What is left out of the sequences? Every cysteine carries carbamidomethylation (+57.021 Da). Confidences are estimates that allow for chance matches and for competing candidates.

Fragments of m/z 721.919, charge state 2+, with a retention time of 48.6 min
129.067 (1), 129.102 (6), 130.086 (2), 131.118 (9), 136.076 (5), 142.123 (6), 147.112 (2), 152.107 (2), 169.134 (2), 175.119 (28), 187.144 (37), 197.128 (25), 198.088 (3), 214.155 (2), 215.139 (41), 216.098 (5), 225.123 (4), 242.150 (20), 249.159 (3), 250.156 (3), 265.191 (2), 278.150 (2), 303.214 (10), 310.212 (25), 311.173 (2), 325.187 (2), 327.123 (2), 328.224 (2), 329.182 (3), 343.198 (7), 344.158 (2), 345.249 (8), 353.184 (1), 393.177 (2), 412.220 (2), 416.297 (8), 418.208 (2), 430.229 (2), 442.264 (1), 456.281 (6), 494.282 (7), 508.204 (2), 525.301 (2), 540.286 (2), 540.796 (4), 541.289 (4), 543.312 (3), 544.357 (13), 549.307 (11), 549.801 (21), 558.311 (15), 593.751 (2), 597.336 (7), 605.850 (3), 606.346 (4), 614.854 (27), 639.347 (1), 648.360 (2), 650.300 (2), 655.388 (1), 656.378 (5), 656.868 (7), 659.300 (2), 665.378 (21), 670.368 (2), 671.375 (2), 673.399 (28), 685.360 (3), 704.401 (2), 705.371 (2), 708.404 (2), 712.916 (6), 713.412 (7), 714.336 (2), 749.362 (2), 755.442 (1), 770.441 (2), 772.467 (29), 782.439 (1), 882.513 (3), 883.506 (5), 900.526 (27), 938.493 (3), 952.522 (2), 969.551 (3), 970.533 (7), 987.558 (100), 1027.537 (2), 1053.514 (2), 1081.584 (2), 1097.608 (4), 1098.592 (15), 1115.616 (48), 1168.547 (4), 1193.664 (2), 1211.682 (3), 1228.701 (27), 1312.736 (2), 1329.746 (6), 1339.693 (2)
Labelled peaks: 175.12 y(1), 303.21 y(2), 416.30 y(3), 544.36 y(4), 673.40 y(5), 772.47 y(6), 900.53 y(7), 987.56 y(8), 494.28 y(8) 2+, 1115.62 y(9), 558.31 y(9) 2+, 1228.70 y(10), 614.85 y(10) 2+, 1329.75 y(11), 665.38 y(11) 2+, 215.14 b(2), 328.22 b(3), 456.28 b(4), 543.31 b(5), 671.38 b(6), 770.44 b(7), 1027.54 b(9), 655.39 y(5)-H2O, 656.38 y(5)-NH3, 755.44 y(6)-NH3, 882.51 y(7)-H2O, 883.51 y(7)-NH3, 969.55 y(8)-H2O, 970.53 y(8)-NH3, 1097.61 y(9)-H2O, 1098.59 y(9)-NH3, 549.31 y(9)-H2O 2+, 549.80 y(9)-NH3 2+, 1211.68 y(10)-NH3, 605.85 y(10)-H2O 2+, 606.35 y(10)-NH3 2+, 656.87 y(11)-NH3 2+, 197.13 b(2)-H2O, 310.21 b(3)-H2O, 525.30 b(5)-H2O, 187.14 a(2), 712.92 precursor-H2O 2+, 713.41 precursor-NH3 2+, 198.09 internal QS-H2O, 214.16 internal LQ-CO, 216.10 internal QS, 242.15 internal LQ, 311.17 internal LQS-H2O, 325.19 internal TLQ-H2O, 329.18 internal LQS, 343.20 internal TLQ, 344.16 internal QSQ, 430.23 internal TLQS
Putative peptide: ITLQSQVEQLKR
Match probability: 99%
Alternative assignments: none close
Elemental formula: C62H111N19O20 | Calculated monoisotopic mass: 1441.8253 Da | Matched intensity: 84% | Cleavages seen: 11 of 11 | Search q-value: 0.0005 | Source protein: B30.2/SPRY domain-containing protein (si:ch211-14a17.10, A0A8P4GA14) | Organism: Dicentrarchus labrax | Precursor neutral mass: 1441.823 Da | Termini: one end was not made by the enzyme

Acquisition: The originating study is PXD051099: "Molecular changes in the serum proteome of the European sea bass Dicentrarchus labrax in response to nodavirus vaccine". The analysed material came from Dicentrarchus labrax. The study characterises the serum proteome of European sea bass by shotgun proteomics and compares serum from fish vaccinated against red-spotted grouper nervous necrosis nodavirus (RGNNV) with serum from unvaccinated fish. Sample details: material: blood serum. The peptides result from digestion with trypsin. Source instrument: Orbitrap Exploris 480.